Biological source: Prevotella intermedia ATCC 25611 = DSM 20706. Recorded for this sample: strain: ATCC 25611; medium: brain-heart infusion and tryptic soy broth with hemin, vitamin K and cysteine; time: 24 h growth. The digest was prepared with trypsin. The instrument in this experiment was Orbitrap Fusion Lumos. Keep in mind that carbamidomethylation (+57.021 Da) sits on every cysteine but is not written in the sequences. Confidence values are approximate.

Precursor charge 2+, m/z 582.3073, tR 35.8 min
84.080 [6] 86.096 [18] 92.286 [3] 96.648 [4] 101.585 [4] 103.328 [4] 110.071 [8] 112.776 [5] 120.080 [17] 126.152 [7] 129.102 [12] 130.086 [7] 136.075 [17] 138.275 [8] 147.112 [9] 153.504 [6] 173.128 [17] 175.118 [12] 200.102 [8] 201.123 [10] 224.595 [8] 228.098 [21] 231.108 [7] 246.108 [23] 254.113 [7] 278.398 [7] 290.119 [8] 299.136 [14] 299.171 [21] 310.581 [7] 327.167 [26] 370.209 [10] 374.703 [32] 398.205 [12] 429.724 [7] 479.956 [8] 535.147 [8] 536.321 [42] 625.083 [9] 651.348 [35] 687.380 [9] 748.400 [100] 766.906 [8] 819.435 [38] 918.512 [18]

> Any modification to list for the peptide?
No, none.

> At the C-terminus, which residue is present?
Arginine, symbol R.

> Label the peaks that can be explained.
y1 = 175.12, y4 = 536.32, y5 = 651.35, y6 = 748.40, y6^2+ = 374.70, y7 = 819.44, y8 = 918.51, b3 = 246.11, b3-H2O = 228.10, b4-H2O = 327.17, b5-H2O = 398.21, int. TV-CO = 173.13, int. TV = 201.12, imm L/I = 86.10, imm F = 120.08

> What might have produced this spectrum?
{"SGTVAPDFTLR": "firm, 99%"}

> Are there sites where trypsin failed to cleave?
Zero.

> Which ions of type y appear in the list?
y1, y4, y5, y6, y7 and y8.

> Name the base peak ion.
m/z 748.400 = y6; the last 6 residues (PDFTLR), charge 1+.

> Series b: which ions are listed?
b3.